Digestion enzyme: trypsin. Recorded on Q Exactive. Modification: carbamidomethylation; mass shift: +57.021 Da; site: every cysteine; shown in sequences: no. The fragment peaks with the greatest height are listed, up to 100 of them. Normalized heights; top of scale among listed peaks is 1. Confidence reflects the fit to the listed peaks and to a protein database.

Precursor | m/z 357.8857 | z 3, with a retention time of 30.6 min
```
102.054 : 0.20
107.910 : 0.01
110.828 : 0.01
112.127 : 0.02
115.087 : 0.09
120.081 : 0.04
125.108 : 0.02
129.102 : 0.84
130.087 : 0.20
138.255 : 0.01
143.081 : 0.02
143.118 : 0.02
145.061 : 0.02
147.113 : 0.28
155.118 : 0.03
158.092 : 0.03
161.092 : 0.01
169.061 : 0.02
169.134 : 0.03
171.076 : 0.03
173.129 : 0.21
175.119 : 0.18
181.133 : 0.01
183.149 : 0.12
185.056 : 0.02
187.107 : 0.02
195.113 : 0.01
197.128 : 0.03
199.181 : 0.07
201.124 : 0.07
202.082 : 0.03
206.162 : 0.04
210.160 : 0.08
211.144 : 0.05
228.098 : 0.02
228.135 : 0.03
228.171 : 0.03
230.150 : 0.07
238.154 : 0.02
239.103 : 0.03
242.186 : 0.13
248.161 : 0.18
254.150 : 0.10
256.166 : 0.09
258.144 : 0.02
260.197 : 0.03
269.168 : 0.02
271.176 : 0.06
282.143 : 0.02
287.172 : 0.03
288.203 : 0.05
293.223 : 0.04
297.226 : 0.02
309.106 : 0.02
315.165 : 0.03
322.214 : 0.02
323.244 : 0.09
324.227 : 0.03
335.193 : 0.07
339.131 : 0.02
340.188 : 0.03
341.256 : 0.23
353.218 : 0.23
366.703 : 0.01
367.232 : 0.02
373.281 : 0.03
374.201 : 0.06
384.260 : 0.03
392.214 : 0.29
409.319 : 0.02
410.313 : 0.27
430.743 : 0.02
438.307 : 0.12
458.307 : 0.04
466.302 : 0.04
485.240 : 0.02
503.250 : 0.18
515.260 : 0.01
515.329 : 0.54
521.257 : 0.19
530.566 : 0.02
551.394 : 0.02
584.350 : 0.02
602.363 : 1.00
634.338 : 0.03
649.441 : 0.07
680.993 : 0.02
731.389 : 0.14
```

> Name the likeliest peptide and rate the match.
LKVPLEGSTK - 99%

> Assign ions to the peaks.
147.113 -> y1, 248.161 -> y2, 335.193 -> y3, 392.214 -> y4, 521.257 -> y5, 634.338 -> y6, 731.389 -> y7, 242.186 -> b2, 341.256 -> b3, 438.307 -> b4, 551.394 -> b5, 129.102 -> y1-H2O, 130.087 -> y1-NH3, 230.150 -> y2-H2O, 374.201 -> y4-H2O, 503.250 -> y5-H2O, 323.244 -> b3-H2O, 324.227 -> b3-NH3, 211.144 -> b4-NH3++, 410.313 -> a4, 340.188 -> internal PLE, 102.054 -> immonium E
Likely also present: LSGGLLR (2+, m/z 358.23): 175.119 -> y1, 201.124 -> b2, 258.144 -> b3, 288.203 -> y2, 315.165 -> b4, 458.307 -> y4, 515.329 -> y5, 602.363 -> y6